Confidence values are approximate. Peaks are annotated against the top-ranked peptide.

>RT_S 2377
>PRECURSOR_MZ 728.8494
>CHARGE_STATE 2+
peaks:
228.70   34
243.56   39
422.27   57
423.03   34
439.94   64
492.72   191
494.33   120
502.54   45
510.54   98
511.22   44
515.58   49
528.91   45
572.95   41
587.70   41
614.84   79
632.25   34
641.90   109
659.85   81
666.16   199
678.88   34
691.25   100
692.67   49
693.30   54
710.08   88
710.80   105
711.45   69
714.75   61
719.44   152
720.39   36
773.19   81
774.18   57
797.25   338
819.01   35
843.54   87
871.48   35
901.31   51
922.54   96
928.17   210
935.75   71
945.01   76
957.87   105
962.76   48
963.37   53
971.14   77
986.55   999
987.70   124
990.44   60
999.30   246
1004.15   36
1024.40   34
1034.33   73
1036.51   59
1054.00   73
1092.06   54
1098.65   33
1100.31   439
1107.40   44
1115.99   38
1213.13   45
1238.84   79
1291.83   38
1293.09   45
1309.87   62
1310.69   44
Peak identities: [(494.33, "y4"), (666.16, "y6"), (797.25, "y7"), (928.17, "y8"), (999.30, "y9"), (1100.31, "y10"), (963.37, "b9"), (511.22, "b5-H2O"), (773.19, "b7-H2O"), (719.44, "p-H2O(2+)")]
Rank 1: ENLTAMMDGYIAK
Match confidence: 0.99
Modifications: none | Precursor error: +7.2 ppm | Matched intensity: 30% | Bond coverage: 6 of 12 | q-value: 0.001 | Protein match: Formate acetyltransferase (C8U37_10827, A0A2T5IKY9)

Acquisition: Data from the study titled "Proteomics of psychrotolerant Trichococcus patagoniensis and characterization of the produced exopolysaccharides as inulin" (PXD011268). This one is from Trichococcus patagoniensis. The sample: strain: DSM 18806T; material: cells; treatment: growth at 0 °C; extract: French press lysate, in-gel tryptic digest; fraction: gel slice b. For digestion, trypsin was used. Spectra were acquired by CID fragmentation; the instrument was LTQ Orbitrap. Fragment m/z values are accurate only to about 0.5.